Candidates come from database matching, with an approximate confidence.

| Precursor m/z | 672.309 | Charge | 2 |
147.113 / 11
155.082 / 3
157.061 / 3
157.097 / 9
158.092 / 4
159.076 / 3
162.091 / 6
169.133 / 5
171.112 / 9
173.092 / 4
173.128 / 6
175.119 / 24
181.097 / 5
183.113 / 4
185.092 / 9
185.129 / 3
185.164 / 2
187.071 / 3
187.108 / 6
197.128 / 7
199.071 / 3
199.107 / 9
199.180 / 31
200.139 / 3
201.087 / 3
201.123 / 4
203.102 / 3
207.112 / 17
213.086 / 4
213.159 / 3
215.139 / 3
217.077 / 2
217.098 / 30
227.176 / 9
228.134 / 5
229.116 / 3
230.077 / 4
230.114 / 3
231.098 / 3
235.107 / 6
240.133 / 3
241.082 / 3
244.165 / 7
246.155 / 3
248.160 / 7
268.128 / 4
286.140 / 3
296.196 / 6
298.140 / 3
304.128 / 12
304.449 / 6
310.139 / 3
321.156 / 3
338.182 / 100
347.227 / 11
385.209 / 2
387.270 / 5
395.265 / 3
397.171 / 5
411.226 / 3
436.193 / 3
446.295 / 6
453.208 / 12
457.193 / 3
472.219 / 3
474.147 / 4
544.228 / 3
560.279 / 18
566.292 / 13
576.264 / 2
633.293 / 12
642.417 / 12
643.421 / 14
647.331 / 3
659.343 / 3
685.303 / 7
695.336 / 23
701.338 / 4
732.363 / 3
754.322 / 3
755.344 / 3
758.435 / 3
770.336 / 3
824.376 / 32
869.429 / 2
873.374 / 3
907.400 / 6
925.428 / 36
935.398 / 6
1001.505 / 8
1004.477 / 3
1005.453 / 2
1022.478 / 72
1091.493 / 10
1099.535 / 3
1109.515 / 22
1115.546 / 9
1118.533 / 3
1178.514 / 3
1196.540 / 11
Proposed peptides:
#1 FSSPTEELDYR (99%)
PTMs: none; Chemical formula: C59H86N14O22; Explained intensity: 59%; Cleavages seen: 10 of 10; Protein: Transforming acidic coiled-coil-containing protein 2 (TACC2, O95359); Location: 2510-2520; Observed mass: 1342.603 Da; Order not shown by the fragments: none
Peak identities:
157.097,int SP-CO
158.092,y1-NH3
171.112,int PT-CO
175.119,y1
181.097,int PT-H2O
185.092,int SP
199.107,int PT
201.123,int LD-CO
203.102,int TE-CO
207.112,a2
213.086,int TE-H2O
217.098,b2-H2O
229.116,int LD
231.098,int TE
235.107,b2
268.128,int SPT-H2O
286.140,int SPT
304.128,b3-H2O
321.156,y2-NH3
338.182,y2
453.208,y3
457.193,int PTEE
566.292,y4
685.303,int PTEELD
695.336,y5
824.376,y6
925.428,y7
1005.453,y8-NH3
1022.478,y8
1091.493,y9-H2O
1109.515,y9
1196.540,y10

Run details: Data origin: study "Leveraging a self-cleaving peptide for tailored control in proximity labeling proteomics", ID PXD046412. In terms of species, the sample is from Homo sapiens. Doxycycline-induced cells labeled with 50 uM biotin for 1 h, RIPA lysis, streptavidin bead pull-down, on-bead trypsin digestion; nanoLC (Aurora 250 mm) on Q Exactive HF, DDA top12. Recorded for this sample: material: cells; extract: streptavidin pull-down of biotinylated proteins. The protease here was trypsin. Acquisition instrument: Q Exactive HF. Charge deconvolution was applied to those fragments whose charge was readable.